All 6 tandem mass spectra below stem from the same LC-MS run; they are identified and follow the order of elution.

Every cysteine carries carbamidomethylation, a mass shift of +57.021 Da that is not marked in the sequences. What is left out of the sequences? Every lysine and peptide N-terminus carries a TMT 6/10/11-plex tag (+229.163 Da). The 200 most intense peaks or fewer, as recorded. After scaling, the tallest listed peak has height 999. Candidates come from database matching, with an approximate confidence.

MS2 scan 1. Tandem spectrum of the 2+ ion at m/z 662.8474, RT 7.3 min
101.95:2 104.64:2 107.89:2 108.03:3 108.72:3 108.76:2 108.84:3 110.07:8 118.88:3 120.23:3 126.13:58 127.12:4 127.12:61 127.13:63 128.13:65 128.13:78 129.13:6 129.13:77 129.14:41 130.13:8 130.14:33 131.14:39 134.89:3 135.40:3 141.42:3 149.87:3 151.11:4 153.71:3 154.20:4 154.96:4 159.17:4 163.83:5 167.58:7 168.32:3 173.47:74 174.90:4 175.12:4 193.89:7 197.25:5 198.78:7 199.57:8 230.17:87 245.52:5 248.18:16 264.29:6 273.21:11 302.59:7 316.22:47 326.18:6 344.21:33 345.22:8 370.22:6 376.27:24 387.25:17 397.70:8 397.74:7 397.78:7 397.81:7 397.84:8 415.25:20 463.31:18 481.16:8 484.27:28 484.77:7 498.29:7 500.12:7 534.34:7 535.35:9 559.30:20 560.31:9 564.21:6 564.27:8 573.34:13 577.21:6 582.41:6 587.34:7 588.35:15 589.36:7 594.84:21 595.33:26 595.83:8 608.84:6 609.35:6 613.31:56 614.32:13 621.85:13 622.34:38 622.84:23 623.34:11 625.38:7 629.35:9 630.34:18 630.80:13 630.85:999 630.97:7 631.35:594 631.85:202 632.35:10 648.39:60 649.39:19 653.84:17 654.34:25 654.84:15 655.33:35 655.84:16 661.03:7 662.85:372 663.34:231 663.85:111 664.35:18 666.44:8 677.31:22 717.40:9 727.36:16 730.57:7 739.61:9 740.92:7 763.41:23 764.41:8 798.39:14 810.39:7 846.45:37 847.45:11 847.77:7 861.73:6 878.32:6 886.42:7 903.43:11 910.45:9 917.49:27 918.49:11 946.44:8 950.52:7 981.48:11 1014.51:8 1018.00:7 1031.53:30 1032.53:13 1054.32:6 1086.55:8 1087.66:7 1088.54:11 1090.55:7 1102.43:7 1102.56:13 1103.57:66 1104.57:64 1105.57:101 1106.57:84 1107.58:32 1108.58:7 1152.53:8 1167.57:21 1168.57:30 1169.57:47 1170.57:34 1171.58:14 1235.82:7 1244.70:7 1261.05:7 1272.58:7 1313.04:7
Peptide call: NAM(ox)DNASK (fairly confident)
Assigned peaks: {"126.13": "reporter ion", "127.12": "reporter ion", "127.12": "reporter ion", "127.13": "reporter ion", "128.13": "reporter ion", "128.13": "reporter ion", "129.13": "reporter ion", "129.13": "reporter ion", "129.14": "reporter ion", "130.13": "reporter ion", "130.14": "reporter ion", "131.14": "reporter ion", "230.17": "intact tag", "316.22": "a1", "344.21": "b1", "345.22": "b1 13C", "376.27": "y1", "387.25": "a2", "415.25": "b2", "463.31": "y2", "498.29": "b3-64", "534.34": "y3", "613.31": "b4-64", "614.32": "b4-64 13C", "630.85": "parent-64(2+)", "631.35": "parent-64(2+) 13C", "631.85": "parent-64(2+) 13C2", "632.35": "parent-64(2+) 13C3", "648.39": "y4", "649.39": "y4 13C", "653.84": "parent-18(2+)", "654.34": "parent-17(2+)", "654.84": "parent-17(2+) 13C", "662.85": "parent(2+)", "663.34": "parent(2+) 13C", "663.85": "parent(2+) 13C2", "664.35": "parent(2+) 13C3", "677.31": "b4", "727.36": "b5-64", "763.41": "y5", "764.41": "y5 13C", "798.39": "b6-64", "846.45": "y6-64", "847.45": "y6-64 13C", "910.45": "y6", "917.49": "y7-64", "918.49": "y7-64 13C", "981.48": "y7"}

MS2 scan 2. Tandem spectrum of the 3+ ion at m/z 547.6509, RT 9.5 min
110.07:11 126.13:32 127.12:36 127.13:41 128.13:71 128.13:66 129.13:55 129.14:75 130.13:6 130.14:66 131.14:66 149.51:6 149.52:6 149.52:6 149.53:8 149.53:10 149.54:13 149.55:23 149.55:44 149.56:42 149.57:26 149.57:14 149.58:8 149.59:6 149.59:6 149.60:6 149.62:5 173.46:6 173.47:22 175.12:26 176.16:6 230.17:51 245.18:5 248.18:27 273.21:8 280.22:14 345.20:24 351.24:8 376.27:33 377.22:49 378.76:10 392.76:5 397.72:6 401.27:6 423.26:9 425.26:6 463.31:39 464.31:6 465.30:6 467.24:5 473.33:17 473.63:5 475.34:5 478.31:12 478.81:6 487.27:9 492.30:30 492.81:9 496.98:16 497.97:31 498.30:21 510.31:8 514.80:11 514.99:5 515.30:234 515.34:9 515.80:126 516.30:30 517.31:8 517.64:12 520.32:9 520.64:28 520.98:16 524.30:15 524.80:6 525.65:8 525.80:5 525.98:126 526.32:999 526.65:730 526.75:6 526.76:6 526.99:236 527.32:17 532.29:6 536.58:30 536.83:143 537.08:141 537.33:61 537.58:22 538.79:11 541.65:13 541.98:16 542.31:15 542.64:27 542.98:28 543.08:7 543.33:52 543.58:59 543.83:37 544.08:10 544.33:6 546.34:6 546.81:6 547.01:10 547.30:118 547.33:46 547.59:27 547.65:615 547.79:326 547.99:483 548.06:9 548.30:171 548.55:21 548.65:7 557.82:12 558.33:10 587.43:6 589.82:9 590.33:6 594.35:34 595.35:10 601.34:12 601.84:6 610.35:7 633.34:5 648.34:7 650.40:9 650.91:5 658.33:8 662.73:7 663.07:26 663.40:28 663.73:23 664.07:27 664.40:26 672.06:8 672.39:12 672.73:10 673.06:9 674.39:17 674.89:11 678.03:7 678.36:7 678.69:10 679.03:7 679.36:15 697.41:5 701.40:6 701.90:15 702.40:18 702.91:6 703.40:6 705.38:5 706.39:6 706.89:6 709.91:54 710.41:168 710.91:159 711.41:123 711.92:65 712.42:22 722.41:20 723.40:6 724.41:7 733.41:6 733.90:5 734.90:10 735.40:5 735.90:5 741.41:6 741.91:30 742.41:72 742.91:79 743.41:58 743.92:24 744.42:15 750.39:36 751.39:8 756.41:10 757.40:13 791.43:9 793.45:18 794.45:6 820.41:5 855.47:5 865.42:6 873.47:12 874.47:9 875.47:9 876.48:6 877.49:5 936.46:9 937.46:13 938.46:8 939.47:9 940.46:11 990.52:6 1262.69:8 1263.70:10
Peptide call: KGGM(ox)AQMSK (fairly confident)
Assigned peaks: {"126.13": "reporter ion", "127.12": "reporter ion", "127.13": "reporter ion", "128.13": "reporter ion", "128.13": "reporter ion", "129.13": "reporter ion", "129.14": "reporter ion", "130.13": "reporter ion", "130.14": "reporter ion", "131.14": "reporter ion", "230.17": "intact tag", "351.24": "b3(2+)", "376.27": "y1", "463.31": "y2", "464.31": "y2 13C", "515.30": "b6-18(2+)", "515.80": "b6-18(2+) 13C", "516.30": "b6-18(2+) 13C2", "524.30": "b6(2+)", "524.80": "b6(2+) 13C", "526.32": "parent-64(3+)", "526.65": "parent-64(3+) 13C", "526.99": "parent-64(3+) 13C2", "527.32": "parent-64(3+) 13C3", "541.65": "parent-18(3+)", "541.98": "parent-17(3+)", "542.31": "parent-17(3+) 13C", "542.64": "parent-17(3+) 13C2", "542.98": "parent-17(3+) 13C3", "547.65": "parent(3+)", "547.99": "parent(3+) 13C", "587.43": "b1", "589.82": "b7(2+)", "590.33": "b7(2+) 13C", "594.35": "y3", "595.35": "y3 13C", "633.34": "b8(2+)", "705.38": "y4-17", "722.41": "y4", "723.40": "y4 13C", "793.45": "y5", "794.45": "y5 13C", "876.48": "y6-64", "877.49": "y6-64 13C", "990.52": "y8-64"}

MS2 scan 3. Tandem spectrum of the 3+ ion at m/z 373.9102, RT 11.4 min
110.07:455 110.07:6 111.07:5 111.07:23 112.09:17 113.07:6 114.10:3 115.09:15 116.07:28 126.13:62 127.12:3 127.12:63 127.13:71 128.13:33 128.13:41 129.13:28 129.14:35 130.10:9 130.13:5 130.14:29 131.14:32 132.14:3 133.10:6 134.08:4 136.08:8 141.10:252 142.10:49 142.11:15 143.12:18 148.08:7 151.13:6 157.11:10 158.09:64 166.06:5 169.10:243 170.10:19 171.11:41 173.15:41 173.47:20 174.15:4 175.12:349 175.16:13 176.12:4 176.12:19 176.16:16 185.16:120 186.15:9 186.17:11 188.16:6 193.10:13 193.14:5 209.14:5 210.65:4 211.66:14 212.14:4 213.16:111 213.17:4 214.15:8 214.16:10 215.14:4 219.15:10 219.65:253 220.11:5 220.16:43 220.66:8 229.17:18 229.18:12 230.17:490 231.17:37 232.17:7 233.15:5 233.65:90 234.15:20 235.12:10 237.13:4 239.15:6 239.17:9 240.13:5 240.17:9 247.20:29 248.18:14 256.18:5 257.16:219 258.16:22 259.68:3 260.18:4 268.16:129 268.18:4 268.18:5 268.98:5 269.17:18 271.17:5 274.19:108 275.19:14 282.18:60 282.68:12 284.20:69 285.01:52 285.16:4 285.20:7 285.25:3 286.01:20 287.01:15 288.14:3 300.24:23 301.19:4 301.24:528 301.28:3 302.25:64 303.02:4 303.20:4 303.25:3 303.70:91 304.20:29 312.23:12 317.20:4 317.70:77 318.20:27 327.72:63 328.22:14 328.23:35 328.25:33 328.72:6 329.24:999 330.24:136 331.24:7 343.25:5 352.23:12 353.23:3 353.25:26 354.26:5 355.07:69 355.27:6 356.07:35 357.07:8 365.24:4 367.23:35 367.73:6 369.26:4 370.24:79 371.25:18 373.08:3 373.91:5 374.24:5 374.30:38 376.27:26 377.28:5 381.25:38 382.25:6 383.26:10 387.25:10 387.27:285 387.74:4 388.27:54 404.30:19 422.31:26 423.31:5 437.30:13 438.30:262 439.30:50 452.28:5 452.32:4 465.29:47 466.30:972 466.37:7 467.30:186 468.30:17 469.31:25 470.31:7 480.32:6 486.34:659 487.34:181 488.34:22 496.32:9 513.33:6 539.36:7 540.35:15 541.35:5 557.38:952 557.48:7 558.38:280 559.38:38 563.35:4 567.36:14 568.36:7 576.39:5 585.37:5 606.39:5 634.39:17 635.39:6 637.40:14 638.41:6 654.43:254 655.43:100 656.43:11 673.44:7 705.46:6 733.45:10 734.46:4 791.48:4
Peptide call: VHPAVIVR (confident)
Assigned peaks: {"110.07": "H immonium", "111.07": "H immonium 13C", "112.09": "R-17 immonium", "126.13": "reporter ion", "127.12": "reporter ion", "127.12": "reporter ion", "127.13": "reporter ion", "128.13": "reporter ion", "128.13": "reporter ion", "129.13": "reporter ion", "129.14": "reporter ion", "130.13": "reporter ion", "130.14": "reporter ion", "131.14": "reporter ion", "132.14": "reporter ion 13C", "141.10": "PA-28 internal", "142.11": "PA-28 internal 13C", "143.12": "AV-28 internal", "157.11": "y1-18", "158.09": "y1-17", "169.10": "PA internal", "170.10": "PA internal 13C", "171.11": "AV internal", "175.12": "y1", "176.12": "y1 13C", "185.16": "VI-28 internal", "186.17": "VI-28 internal 13C", "213.16": "VI internal", "214.16": "VI internal 13C", "230.17": "intact tag", "231.17": "intact tag 13C", "233.65": "b2(2+)", "234.15": "b2(2+) 13C", "235.12": "HP internal", "256.18": "y2-18", "257.16": "y2-17", "258.16": "y2-17 13C", "268.16": "PAV internal", "274.19": "y2", "275.19": "y2 13C", "282.18": "b3(2+)", "282.68": "b3(2+) 13C", "284.20": "AVI internal", "285.20": "AVI internal 13C", "301.24": "a1", "302.25": "a1 13C", "303.25": "a1 13C2", "312.23": "VIV internal", "317.70": "b4(2+)", "318.20": "b4(2+) 13C", "327.72": "y6(2+)", "328.22": "y6(2+) 13C", "328.72": "y6(2+) 13C2", "329.24": "b1", "330.24": "b1 13C", "331.24": "b1 13C2", "367.23": "b5(2+)", "367.73": "b5(2+) 13C", "369.26": "y3-18", "370.24": "y3-17", "371.25": "y3-17 13C", "373.91": "parent(3+)", "374.24": "parent(3+) 13C", "381.25": "PAVI internal", "382.25": "PAVI internal 13C", "383.26": "AVIV internal", "387.27": "y3", "388.27": "y3 13C", "438.30": "a2", "439.30": "a2 13C", "466.30": "b2", "467.30": "b2 13C", "468.30": "b2 13C2", "469.31": "y4-17", "470.31": "y4-17 13C", "480.32": "PAVIV internal", "486.34": "y4", "487.34": "y4 13C", "488.34": "y4 13C2", "540.35": "y5-17", "541.35": "y5-17 13C", "557.38": "y5", "558.38": "y5 13C", "559.38": "y5 13C2", "563.35": "b3", "606.39": "a4", "634.39": "b4", "635.39": "b4 13C", "637.40": "y6-17", "638.41": "y6-17 13C", "654.43": "y6", "655.43": "y6 13C", "656.43": "y6 13C2", "705.46": "a5", "733.45": "b5", "734.46": "b5 13C", "791.48": "y7"}

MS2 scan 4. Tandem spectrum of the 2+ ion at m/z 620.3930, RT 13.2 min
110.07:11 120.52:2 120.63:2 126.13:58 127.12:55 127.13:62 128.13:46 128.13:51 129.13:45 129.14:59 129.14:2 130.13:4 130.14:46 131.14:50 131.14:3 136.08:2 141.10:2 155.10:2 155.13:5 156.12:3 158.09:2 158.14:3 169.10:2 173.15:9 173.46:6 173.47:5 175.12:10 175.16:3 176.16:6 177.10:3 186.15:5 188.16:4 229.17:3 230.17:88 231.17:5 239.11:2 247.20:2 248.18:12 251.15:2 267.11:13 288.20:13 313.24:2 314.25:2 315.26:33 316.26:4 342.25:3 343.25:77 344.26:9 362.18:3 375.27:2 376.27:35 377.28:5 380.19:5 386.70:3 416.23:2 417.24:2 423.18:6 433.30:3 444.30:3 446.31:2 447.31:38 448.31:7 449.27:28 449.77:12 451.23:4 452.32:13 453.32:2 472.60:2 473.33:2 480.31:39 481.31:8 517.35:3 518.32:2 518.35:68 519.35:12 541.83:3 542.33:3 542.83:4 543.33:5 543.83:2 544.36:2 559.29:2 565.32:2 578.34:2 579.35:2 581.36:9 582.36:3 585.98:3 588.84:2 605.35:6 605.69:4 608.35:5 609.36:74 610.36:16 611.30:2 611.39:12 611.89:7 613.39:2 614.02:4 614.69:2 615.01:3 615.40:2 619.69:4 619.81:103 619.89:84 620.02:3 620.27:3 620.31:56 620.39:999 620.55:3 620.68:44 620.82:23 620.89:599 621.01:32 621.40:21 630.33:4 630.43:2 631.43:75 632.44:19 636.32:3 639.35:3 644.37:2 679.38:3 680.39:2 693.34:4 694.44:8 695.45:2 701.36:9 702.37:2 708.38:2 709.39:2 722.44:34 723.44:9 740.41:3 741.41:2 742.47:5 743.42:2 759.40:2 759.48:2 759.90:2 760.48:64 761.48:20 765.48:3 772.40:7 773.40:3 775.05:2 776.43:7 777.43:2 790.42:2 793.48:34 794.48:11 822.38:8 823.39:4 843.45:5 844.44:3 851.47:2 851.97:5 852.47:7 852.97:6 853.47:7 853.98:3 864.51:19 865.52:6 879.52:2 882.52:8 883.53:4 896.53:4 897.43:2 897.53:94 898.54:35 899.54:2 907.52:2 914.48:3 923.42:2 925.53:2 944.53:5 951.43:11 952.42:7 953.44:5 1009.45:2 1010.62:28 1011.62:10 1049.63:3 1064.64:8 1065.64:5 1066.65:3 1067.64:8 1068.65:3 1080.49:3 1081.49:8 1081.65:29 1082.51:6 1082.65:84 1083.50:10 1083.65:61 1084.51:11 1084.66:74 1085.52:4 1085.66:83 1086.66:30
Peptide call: LHEIAAK (confident)
Assigned peaks: {"110.07": "H immonium", "126.13": "reporter ion", "127.12": "reporter ion", "127.13": "reporter ion", "128.13": "reporter ion", "128.13": "reporter ion", "129.13": "reporter ion", "129.14": "reporter ion", "129.14": "reporter ion", "130.13": "reporter ion", "130.14": "reporter ion", "131.14": "reporter ion", "131.14": "reporter ion", "230.17": "intact tag", "231.17": "intact tag 13C", "239.11": "HE-28 internal", "267.11": "HE internal", "315.26": "a1", "316.26": "a1 13C", "343.25": "b1", "344.26": "b1 13C", "362.18": "HEI-18 internal", "376.27": "y1", "377.28": "y1 13C", "380.19": "HEI internal", "447.31": "y2", "448.31": "y2 13C", "449.27": "y6(2+)", "449.77": "y6(2+) 13C", "451.23": "HEIA internal", "452.32": "a2", "453.32": "a2 13C", "480.31": "b2", "481.31": "b2 13C", "518.35": "y3", "519.35": "y3 13C", "581.36": "a3", "582.36": "a3 13C", "609.36": "b3", "610.36": "b3 13C", "611.39": "parent-18(2+)", "611.89": "parent-18(2+) 13C", "620.39": "parent(2+)", "631.43": "y4", "632.44": "y4 13C", "694.44": "a4", "695.45": "a4 13C", "722.44": "b4", "723.44": "b4 13C", "760.48": "y5", "761.48": "y5 13C", "765.48": "a5", "793.48": "b5", "794.48": "b5 13C", "864.51": "b6", "865.52": "b6 13C", "879.52": "y6-18", "897.53": "y6", "898.54": "y6 13C", "899.54": "y6 13C2"}

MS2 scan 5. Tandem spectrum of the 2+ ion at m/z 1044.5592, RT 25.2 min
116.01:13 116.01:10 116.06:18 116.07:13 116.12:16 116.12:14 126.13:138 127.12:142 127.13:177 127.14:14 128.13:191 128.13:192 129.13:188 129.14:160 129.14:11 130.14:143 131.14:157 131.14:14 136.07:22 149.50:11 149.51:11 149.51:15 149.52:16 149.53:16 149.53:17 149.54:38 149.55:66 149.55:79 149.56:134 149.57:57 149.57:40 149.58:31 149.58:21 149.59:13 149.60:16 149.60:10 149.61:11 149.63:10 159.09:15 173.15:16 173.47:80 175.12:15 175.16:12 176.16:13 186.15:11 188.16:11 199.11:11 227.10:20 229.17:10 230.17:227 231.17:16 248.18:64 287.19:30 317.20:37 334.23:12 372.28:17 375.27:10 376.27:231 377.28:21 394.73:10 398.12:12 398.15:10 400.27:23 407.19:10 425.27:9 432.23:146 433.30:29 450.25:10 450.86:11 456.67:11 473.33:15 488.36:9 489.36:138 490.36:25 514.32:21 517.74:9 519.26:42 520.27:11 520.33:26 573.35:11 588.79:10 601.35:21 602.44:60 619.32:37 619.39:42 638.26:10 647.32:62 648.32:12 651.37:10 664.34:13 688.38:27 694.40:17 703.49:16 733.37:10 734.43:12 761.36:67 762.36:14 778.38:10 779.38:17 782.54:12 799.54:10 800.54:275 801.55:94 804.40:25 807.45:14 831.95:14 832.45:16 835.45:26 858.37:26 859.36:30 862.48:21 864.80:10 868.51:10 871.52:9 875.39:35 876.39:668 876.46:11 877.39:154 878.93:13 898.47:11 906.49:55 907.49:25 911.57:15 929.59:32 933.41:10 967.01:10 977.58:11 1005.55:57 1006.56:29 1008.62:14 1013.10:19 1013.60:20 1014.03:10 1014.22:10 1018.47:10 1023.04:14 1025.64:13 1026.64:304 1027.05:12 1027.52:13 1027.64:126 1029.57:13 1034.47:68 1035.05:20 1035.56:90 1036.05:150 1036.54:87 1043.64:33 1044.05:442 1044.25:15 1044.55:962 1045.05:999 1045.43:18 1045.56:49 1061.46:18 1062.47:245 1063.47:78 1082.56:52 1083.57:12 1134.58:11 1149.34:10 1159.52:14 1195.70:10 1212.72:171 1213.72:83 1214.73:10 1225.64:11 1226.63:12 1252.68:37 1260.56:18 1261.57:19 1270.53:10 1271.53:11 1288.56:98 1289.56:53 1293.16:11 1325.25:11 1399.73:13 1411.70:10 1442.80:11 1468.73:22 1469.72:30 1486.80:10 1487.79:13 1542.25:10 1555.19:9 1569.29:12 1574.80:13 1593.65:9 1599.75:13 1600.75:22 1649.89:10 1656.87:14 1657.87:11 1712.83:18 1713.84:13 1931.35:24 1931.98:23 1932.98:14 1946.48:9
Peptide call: SDSQNDWPEPTIIK (fairly confident)
Assigned peaks: {"126.13": "reporter ion", "127.12": "reporter ion", "127.13": "reporter ion", "127.14": "reporter ion", "128.13": "reporter ion", "128.13": "reporter ion", "129.13": "reporter ion", "129.14": "reporter ion", "129.14": "reporter ion", "130.14": "reporter ion", "131.14": "reporter ion", "131.14": "reporter ion", "159.09": "W immonium", "199.11": "PT internal", "227.10": "PE internal", "230.17": "intact tag", "231.17": "intact tag 13C", "317.20": "b1", "376.27": "y1", "377.28": "y1 13C", "425.27": "PTII internal", "432.23": "b2", "489.36": "y2", "490.36": "y2 13C", "519.26": "b3", "602.44": "y3", "619.32": "a4", "647.32": "b4", "648.32": "b4 13C", "651.37": "PEPTII internal", "703.49": "y4", "733.37": "a5", "761.36": "b5", "782.54": "y5-18", "800.54": "y5", "801.55": "y5 13C", "858.37": "b6-18", "859.36": "b6-17", "876.39": "b6", "877.39": "b6 13C", "911.57": "y6-18", "929.59": "y6", "1008.62": "y7-18", "1026.64": "y7", "1027.64": "y7 13C", "1034.47": "a7", "1036.05": "parent-17(2+)", "1036.54": "parent-17(2+) 13C", "1044.55": "parent(2+)", "1045.05": "parent(2+) 13C", "1045.56": "parent(2+) 13C2", "1062.47": "b7", "1063.47": "b7 13C", "1159.52": "b8", "1195.70": "y8-17", "1212.72": "y8", "1213.72": "y8 13C", "1214.73": "y8 13C2", "1260.56": "a9", "1261.57": "a9 13C", "1271.53": "b9-17", "1288.56": "b9", "1289.56": "b9 13C", "1599.75": "b12", "1600.75": "b12 13C", "1656.87": "y12", "1657.87": "y12 13C", "1712.83": "b13", "1713.84": "b13 13C"}

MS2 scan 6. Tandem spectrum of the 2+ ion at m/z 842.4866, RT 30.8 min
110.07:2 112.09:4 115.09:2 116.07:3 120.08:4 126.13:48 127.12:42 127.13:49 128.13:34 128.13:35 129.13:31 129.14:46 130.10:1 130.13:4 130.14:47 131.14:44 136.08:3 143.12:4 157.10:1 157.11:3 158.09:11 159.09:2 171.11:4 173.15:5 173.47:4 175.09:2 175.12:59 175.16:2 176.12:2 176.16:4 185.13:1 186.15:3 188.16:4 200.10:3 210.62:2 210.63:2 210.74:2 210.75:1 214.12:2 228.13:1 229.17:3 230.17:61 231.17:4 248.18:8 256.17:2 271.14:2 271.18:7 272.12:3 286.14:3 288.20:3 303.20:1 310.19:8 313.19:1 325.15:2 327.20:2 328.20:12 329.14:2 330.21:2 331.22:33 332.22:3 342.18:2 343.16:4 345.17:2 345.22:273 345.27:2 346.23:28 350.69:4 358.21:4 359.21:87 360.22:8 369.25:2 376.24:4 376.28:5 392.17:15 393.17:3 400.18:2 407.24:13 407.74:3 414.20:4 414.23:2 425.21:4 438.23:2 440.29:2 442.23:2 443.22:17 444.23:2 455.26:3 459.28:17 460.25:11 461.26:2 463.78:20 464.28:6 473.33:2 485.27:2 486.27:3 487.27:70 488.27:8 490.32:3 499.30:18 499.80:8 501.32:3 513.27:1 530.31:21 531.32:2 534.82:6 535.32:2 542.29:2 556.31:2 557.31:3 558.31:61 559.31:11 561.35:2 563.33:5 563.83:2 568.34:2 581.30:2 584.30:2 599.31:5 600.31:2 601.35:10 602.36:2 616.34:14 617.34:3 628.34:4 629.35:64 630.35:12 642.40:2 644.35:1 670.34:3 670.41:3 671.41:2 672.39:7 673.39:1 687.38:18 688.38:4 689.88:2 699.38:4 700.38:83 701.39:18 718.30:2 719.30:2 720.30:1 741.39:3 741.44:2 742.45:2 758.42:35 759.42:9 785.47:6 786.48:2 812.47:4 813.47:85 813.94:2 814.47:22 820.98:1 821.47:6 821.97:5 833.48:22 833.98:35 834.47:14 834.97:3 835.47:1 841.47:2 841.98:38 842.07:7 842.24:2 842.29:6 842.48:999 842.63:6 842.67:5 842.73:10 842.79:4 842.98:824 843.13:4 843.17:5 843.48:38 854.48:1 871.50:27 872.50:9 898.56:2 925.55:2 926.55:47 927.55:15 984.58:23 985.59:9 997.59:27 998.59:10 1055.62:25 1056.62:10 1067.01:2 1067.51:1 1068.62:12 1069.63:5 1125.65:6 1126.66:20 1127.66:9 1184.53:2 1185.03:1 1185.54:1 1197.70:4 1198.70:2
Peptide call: EQAAALIAAGVDGLR (fairly confident)
Assigned peaks: {"112.09": "R-17 immonium", "126.13": "reporter ion", "127.12": "reporter ion", "127.13": "reporter ion", "128.13": "reporter ion", "128.13": "reporter ion", "129.13": "reporter ion", "129.14": "reporter ion", "130.13": "reporter ion", "130.14": "reporter ion", "131.14": "reporter ion", "143.12": "GL-28 internal", "157.10": "GV internal", "157.11": "y1-18", "158.09": "y1-17", "171.11": "GL internal", "175.12": "y1", "176.12": "y1 13C", "185.13": "AL internal", "200.10": "QA internal", "214.12": "AAA internal", "228.13": "AGV internal", "230.17": "intact tag", "231.17": "intact tag 13C", "256.17": "AAL internal", "271.14": "QAA internal", "271.18": "y2-17", "272.12": "GVD internal", "286.14": "DGL internal", "288.20": "y2", "313.19": "IAAG internal", "327.20": "AAAL internal", "328.20": "y3-17", "329.14": "GVDG internal", "331.22": "a1", "332.22": "a1 13C", "342.18": "QAAA internal", "343.16": "AGVD internal", "345.22": "y3", "346.23": "y3 13C", "359.21": "b1", "360.22": "b1 13C", "369.25": "AALI internal", "443.22": "y4-17", "444.23": "y4-17 13C", "459.28": "a2", "460.25": "y4", "461.26": "y4 13C", "487.27": "b2", "488.27": "b2 13C", "530.31": "a3", "531.32": "a3 13C", "542.29": "y5-17", "558.31": "b3", "559.31": "b3 13C", "599.31": "y6-17", "601.35": "a4", "602.36": "a4 13C", "616.34": "y6", "617.34": "y6 13C", "629.35": "b4", "630.35": "b4 13C", "672.39": "a5", "673.39": "a5 13C", "687.38": "y7", "688.38": "y7 13C", "700.38": "b5", "701.39": "b5 13C", "741.39": "y8-17", "758.42": "y8", "759.42": "y8 13C", "785.47": "a6", "786.48": "a6 13C", "813.47": "b6", "814.47": "b6 13C", "833.48": "parent-18(2+)", "833.98": "parent-17(2+)", "834.47": "parent-17(2+) 13C", "834.97": "parent-17(2+) 13C2", "835.47": "parent-17(2+) 13C3", "842.48": "parent(2+)", "854.48": "y9-17", "871.50": "y9", "872.50": "y9 13C", "898.56": "a7", "926.55": "b7", "927.55": "b7 13C", "984.58": "y10", "985.59": "y10 13C", "997.59": "b8", "998.59": "b8 13C", "1055.62": "y11", "1056.62": "y11 13C", "1068.62": "b9", "1069.63": "b9 13C", "1125.65": "b10", "1126.66": "y12", "1127.66": "y12 13C", "1197.70": "y13", "1198.70": "y13 13C"}

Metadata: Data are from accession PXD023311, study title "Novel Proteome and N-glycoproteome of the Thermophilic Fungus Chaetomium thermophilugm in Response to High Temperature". The specimen is from Thermochaetoides thermophila. Conditions of this sample: strain: CGMCC 3.17990; material: mycelium; medium: CCM medium; time: 3 days growth; temperature: 30, 50 and 55 °C mixed in one TMT set; fraction: 10. Enzymatic digestion was performed using trypsin. Instrument = Q Exactive Plus; fragmentation = HCD.